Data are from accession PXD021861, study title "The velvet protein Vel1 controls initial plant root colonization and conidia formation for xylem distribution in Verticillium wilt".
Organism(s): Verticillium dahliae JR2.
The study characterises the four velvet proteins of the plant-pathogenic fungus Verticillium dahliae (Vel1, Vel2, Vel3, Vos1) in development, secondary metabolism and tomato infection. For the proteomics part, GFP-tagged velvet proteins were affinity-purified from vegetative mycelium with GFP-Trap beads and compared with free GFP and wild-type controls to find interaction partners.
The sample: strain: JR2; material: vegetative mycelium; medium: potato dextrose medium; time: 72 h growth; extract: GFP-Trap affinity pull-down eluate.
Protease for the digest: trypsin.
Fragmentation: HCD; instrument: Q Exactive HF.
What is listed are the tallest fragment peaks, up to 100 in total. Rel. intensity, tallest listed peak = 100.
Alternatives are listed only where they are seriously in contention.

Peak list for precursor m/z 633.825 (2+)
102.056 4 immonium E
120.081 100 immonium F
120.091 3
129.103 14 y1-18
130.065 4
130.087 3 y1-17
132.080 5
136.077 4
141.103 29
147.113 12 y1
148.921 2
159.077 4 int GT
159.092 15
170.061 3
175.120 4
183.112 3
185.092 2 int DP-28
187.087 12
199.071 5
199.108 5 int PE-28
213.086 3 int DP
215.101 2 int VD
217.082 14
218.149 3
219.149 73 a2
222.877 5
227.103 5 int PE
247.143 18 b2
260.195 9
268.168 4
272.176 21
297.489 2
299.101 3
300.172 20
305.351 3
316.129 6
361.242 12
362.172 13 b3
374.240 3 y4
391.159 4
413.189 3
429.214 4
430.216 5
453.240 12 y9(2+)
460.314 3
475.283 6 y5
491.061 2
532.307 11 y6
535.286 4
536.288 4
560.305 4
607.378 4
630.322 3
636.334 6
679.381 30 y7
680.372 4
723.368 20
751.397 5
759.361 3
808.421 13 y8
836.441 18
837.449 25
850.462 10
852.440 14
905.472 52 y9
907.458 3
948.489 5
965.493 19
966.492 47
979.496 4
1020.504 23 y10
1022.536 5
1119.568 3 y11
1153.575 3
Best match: FVDPEFGTGAVK - very strong
Elemental formula: C59H87N13O18; Share of listed intensity explained: 49%; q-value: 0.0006; Neutral mass: 1265.635 Da; Order not fixed by the main ion series: G9-V11
Probably mixed in: LWELSTGTTTR (2+, m/z 632.83): y1 175.120, b2 300.172, b3 429.214, y5 535.286, y6 636.334, y7 723.368, y9 965.493